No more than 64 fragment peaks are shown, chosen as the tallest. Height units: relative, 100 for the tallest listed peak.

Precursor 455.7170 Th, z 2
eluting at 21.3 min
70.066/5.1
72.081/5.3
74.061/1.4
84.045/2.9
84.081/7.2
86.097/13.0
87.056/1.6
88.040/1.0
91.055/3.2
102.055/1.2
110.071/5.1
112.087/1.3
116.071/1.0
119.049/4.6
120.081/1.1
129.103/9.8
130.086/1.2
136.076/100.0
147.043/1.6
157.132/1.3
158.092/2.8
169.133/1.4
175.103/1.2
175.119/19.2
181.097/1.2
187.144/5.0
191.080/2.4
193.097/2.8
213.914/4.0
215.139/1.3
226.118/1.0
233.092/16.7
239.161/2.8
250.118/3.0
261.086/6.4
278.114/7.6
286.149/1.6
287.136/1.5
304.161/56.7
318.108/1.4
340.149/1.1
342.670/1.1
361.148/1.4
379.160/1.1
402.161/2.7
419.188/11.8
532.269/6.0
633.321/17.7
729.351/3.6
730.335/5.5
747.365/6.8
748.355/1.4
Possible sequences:
1. YNTIDER | secure
Elemental formula: C38H59N11O15; Monoisotopic mass: 909.4192 Da; Mass error: +0.3 ppm; Intensity explained: 77%; Bond coverage: 6 of 6
Fragment matches: [(136.08, "Imm-Y"), (304.16, "y2"), (175.12, "y1"), (633.32, "y5"), (86.10, "Imm-L/I"), (419.19, "y3"), (278.11, "b2"), (747.37, "y6"), (261.09, "b2-NH3"), (532.27, "y4"), (730.34, "y6-NH3"), (187.14, "int. TI-CO"), (729.35, "y6-H2O"), (250.12, "a2"), (84.05, "Imm-E-H2O"), (158.09, "y1-NH3"), (402.16, "y3-NH3"), (87.06, "Imm-N"), (286.15, "y2-H2O"), (287.14, "y2-NH3"), (361.15, "b3-H2O"), (74.06, "Imm-T"), (112.09, "Imm-R-NH3"), (215.14, "int. TI"), (102.06, "Imm-E"), (379.16, "b3"), (88.04, "Imm-D")]

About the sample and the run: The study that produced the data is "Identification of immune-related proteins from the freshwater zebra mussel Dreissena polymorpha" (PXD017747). In terms of species, the sample is from Dreissena polymorpha. Proteolysis: trypsin. The measurements were made on Q Exactive HF.